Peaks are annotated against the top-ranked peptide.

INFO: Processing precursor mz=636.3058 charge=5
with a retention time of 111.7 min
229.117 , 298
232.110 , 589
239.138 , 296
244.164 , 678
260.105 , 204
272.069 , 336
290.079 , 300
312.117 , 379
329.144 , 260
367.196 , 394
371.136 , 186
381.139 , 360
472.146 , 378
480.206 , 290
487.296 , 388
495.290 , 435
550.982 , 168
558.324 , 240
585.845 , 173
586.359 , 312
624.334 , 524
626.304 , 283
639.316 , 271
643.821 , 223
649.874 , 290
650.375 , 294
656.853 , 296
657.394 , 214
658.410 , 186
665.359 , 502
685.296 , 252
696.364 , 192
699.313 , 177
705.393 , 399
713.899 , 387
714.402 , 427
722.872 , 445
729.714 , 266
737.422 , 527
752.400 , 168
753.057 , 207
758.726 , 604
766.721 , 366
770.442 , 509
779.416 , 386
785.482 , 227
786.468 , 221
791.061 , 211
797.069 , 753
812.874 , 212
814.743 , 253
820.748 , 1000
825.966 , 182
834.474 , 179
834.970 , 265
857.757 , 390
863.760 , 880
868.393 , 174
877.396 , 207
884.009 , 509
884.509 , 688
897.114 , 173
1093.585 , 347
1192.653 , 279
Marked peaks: 495.290 is y4, 624.334 is y5, 737.422 is y6, 1093.585 is y9, 1192.653 is y10, 665.359 is y11(2+), 722.872 is y12(2+), 779.416 is y13(2+), 729.714 is y19(3+), 758.726 is y20(3+), 797.069 is y21(3+), 820.748 is y22(3+), 863.760 is y23(3+), 656.853 is y11-NH3(2+), 312.117 is b3-H2O, 472.146 is b4-H2O
Best hit: EAEC(+57.02)VEADSGRLSSELN(+0.98)HVQEVLEGYKK (prob. 90%)
Mods: carbamidomethylation on C4 and deamidation on N17
Precursor mass error: -0.2 ppm
Bonds covered: 13 of 27
Neutral mass: 3176.493 Da
Order not shown by the fragments: E1-V5, G10-E15, Q20-V22, G25-K28

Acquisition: Species listed for the study: Homo sapiens and Mus musculus. Enzymatic digestion was performed using trypsin. The experiment used Q Exactive as its mass spectrometer.